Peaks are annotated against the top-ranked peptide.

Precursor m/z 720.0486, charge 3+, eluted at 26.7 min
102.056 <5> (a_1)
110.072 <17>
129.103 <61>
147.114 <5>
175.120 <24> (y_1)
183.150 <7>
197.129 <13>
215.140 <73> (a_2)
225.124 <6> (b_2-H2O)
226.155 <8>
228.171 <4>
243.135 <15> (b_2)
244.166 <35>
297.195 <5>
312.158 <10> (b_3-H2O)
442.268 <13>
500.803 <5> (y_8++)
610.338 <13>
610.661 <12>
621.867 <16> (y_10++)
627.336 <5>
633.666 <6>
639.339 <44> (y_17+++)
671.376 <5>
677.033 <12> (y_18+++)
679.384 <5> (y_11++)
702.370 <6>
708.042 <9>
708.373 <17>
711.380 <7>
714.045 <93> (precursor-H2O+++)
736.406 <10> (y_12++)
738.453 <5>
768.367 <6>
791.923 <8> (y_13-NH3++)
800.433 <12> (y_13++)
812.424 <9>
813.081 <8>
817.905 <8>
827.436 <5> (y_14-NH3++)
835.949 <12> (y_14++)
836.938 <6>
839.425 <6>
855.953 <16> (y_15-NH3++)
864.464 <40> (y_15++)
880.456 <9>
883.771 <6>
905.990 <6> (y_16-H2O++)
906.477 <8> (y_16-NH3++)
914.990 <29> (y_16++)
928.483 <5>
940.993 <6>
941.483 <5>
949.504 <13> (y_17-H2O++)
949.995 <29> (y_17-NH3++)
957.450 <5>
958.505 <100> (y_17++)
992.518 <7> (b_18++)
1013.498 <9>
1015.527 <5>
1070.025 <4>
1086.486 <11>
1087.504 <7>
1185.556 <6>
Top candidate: EISTGAQNDLERATEIVRR
Assignment confidence: very high
Modifications: none
Elemental formula: C88H152N30O33
Calculated monoisotopic mass: 2157.1138 Da
Explained intensity: 62%
Backbone bonds with an ion: 11 of 18
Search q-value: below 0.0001
Residues the ladder does not order: L10-E11, R12-R18
Probably mixed in: KVVDPAKIDYLVVNHVEMDHSGSVPK, charge 4, m/z 719.88; its peaks: 147.114 y_1, 228.171 b_2, 244.166 y_2, 442.268 b_4, 711.380 y_7, 738.453 b_7, 957.450 y_9, 1086.486 y_10, 1185.556 y_11

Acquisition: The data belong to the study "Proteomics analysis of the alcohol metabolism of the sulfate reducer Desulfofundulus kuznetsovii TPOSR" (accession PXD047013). Source species: Desulfofundulus sp. TPOSR. Sample details: strain: TPOSR (DSM 110707); genome: GCF_011393055.1; material: cells; treatment: lactate (20 mM) as electron donor; time: mid-exponential phase. The peptides come from proteins digested with trypsin. Recorded with HCD fragmentation (instrument: Orbitrap Exploris 480).